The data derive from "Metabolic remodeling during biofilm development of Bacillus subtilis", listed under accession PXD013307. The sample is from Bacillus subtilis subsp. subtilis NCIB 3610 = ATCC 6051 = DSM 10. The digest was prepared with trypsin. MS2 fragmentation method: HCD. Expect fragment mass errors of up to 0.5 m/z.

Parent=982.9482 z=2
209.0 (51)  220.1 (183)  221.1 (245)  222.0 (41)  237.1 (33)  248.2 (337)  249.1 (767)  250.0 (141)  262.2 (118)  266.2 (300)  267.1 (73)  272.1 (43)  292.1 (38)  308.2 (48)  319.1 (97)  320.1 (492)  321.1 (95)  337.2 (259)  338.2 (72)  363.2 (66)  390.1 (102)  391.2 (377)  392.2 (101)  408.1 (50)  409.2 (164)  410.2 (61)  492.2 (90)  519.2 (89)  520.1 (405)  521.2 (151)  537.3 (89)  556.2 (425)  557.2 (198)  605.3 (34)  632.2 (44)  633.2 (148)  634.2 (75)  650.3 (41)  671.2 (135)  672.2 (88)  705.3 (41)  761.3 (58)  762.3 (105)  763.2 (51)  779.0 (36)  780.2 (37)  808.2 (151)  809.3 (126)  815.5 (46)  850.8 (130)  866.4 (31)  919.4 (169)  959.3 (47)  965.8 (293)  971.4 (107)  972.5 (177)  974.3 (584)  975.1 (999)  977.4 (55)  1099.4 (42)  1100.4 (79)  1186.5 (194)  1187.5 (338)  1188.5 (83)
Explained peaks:
- 262.2: y2+ +SR
- 409.2: y3+ +F
- 556.2: y4+ +F
- 671.2: y5+ +D
- 808.2: y6+ +H
- 971.4: y7+ +Y
- 1099.4: y8+ +Q
- 1186.5: y9+ +S
- 266.2: b2+ +QH
- 337.2: b3+ +A
- 408.1: b4+ +A
- 537.3: b5+ +E
- 650.3: b6+ +L
- 866.4: b8+ +ES
- 248.2: b2-H2O+
- 249.1: b2-NH3+
- 319.1: b3-H2O+
- 320.1: b3-NH3+
- 390.1: b4-H2O+
- 519.2: b5-H2O+
- 520.1: b5-NH3+
- 632.2: b6-H2O+
- 633.2: b6-NH3+
- 761.3: b7-H2O+
- 762.3: b7-NH3+
- 977.4: b9-NH3+
- 391.2: b4-NH3+ or y3-H2O+
- 974.3: prec-H2O++
- 410.2: y3+ isotope
- 521.2: b5-NH3+ isotope
- 557.2: y4+ isotope
- 634.2: b6-NH3+ isotope
- 763.2: b7-NH3+ isotope
Rank 1: QHAAELESQYHDFFSR (high, 99%)
Modifications: none; Chemical formula: C87H121N25O28; Theoretical neutral mass: 1963.8813 Da; Precursor mass error: +0.3 ppm; Intensity explained: 61%; Cleavages seen: 13 of 15; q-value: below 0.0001; Protein: Uncharacterized protein YisT (yisT, O07939); Protein positions: 86-101; Organism: Bacillus subtilis